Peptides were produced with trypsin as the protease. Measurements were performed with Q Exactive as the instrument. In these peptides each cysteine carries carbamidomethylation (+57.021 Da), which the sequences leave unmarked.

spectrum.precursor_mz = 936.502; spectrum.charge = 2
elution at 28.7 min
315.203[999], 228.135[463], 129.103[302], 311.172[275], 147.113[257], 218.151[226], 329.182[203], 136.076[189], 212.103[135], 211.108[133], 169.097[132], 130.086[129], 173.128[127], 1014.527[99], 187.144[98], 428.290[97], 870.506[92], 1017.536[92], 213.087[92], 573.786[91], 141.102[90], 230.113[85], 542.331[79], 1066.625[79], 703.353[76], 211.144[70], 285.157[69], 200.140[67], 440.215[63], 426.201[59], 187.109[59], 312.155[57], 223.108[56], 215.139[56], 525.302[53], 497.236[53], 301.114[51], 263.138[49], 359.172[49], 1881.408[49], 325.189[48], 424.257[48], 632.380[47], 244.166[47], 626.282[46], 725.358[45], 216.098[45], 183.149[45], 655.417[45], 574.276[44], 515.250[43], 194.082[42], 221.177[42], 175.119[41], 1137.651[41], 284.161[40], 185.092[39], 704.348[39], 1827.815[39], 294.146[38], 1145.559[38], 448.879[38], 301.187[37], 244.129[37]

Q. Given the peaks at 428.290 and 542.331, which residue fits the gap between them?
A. The difference is 114.041, which corresponds to asparagine (N), residue mass 114.043.

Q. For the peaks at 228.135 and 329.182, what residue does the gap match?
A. gap=101.047; residue=threonine (T); residue mass=101.048

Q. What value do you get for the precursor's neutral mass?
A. Mass (neutral) 1870.989 Da, computed as (m/z − 1.00728) × 2.

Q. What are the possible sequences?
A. VQTLDNALM[Oxidation]SQLNIPAK
Assignment confidence: 0.99

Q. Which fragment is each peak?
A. 129.10: y1-H2O, 130.09: y1-NH3, 141.10: internal PA-CO, 147.11: y1, 169.10: internal PA, 183.15: internal IP-CO, 187.14: internal TL-CO, 200.14: a2, 211.11: b2-NH3, 211.14: internal IP, 212.10: internal QT-H2O, 215.14: internal TL, 216.10: internal SQ, 218.15: y2, 228.14: b2, 230.11: internal QT, 301.11: internal DNA, 301.19: a3, 311.17: b3-H2O, 312.16: b3-NH3, 315.20: y3, 325.19: internal NIP, 329.18: b3, 424.26: b4-H2O, 428.29: y4, 525.30: y5-NH3, 542.33: y5, 655.42: y6, 870.51: y8, 1017.54: y9, 1066.63: y10-CH4SO

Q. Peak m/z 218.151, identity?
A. The peak at m/z 218.151 is y2: the last 2 residues (AK), charge 1+.

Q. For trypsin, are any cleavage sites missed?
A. The peptide contains none.